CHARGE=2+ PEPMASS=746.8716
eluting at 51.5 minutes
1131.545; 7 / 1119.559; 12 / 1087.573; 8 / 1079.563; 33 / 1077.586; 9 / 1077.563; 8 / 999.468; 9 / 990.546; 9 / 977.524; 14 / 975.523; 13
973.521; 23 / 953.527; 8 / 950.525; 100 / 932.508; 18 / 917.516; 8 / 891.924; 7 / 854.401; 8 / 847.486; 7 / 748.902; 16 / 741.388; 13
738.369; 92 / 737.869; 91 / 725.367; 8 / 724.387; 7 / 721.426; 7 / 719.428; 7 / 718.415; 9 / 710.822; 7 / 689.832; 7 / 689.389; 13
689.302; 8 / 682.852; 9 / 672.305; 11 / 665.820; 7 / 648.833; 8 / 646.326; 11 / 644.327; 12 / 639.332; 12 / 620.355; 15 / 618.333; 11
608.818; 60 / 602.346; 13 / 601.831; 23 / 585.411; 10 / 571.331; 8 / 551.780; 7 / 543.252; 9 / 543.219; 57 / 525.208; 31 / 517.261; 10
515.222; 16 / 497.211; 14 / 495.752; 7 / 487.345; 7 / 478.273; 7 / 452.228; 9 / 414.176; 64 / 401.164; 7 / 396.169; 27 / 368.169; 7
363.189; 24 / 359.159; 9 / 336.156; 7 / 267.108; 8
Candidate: EFHEPLTYLTDK
Match probability: 90%
Calculated mass: 1491.7246 Da | Precursor mass error: +2.7 ppm | Share of listed intensity explained: 59% | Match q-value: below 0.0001 | Order taken from the database: E1-F2, P5-T7, Y8-L9, T10-K12
Fragment ions: 267.11 internal HE, 363.19 y3, 396.17 b3-H2O, 414.18 b3, 515.22 a4, 525.21 b4-H2O, 543.22 b4, 608.82 y10^2, 639.33 y5, 689.39 internal PLTYLT, 737.87 parent-H2O^2, 738.37 parent-NH3^2, 854.40 b7, 932.51 y8-H2O, 950.53 y8, 999.47 b8-H2O, 1079.56 y9

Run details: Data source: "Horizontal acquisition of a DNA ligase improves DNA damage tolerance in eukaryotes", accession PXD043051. The specimen is from Adineta vaga. Experimental condition: material: whole animal soluble protein extract. The peptides come from proteins digested with trypsin. Spectrometer: timsTOF Pro.